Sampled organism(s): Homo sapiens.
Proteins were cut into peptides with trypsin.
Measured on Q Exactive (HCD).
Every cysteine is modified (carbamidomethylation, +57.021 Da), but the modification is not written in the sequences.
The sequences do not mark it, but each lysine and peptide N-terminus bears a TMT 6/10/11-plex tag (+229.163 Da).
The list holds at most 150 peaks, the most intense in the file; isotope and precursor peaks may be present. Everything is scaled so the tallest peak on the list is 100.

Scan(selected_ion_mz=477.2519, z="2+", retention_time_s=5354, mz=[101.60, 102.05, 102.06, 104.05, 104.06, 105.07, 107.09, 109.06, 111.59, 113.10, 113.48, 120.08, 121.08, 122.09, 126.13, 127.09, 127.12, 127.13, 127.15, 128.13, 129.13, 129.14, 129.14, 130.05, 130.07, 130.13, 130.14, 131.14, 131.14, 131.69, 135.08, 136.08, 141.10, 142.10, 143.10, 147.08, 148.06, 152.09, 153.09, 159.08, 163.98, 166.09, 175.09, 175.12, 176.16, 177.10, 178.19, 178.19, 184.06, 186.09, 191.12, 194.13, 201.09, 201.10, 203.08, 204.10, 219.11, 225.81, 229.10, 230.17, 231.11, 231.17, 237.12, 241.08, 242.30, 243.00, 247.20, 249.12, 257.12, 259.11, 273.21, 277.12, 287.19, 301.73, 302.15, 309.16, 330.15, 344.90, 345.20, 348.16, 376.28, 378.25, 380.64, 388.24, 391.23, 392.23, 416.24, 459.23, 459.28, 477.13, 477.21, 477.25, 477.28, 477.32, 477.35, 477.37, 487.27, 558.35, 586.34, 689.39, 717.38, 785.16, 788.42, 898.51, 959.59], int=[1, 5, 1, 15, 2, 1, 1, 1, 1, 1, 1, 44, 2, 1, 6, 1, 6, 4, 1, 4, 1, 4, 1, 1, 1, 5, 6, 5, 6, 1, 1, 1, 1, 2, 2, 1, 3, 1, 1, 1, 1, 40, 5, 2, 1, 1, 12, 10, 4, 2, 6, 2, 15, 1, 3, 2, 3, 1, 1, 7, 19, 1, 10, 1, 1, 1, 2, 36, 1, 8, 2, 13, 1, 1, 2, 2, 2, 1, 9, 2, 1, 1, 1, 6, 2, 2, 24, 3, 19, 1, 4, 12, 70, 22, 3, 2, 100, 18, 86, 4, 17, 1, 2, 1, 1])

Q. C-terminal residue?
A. Phenylalanine, F.

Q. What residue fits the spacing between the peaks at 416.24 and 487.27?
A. The spacing of 71.03 matches alanine (A), whose residue mass is 71.04.

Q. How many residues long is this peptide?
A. Residues: 7.

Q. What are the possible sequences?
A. DAAVMAF (secure, 98%)

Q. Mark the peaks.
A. 487.27 is b3 | 586.34 is b4 | 120.08 is immonium F | 166.09 is y1 | 416.24 is b2 | 459.28 is a3 | 558.35 is a4 | 717.38 is b5 | 104.05 is immonium M | 237.12 is y2 | 345.20 is b1 | 230.17 is cleaved tag | 130.14 is reporter | 388.24 is a2 | 131.14 is reporter | 126.13 is reporter | 127.12 is reporter | 131.14 is reporter | 175.09 is internal-MA-CO | 130.13 is reporter | 689.39 is a5 | 129.14 is reporter | 128.13 is reporter | 127.13 is reporter | 203.08 is internal-MA | 219.11 is y2-H2O | 788.42 is b6 | 121.08 is immonium F isotope | 129.14 is reporter | 231.17 is cleaved tag isotope | 129.13 is reporter

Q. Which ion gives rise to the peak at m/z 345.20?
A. m/z: 345.20 | Ion: b1 | Description: the first residue (D), charge 1+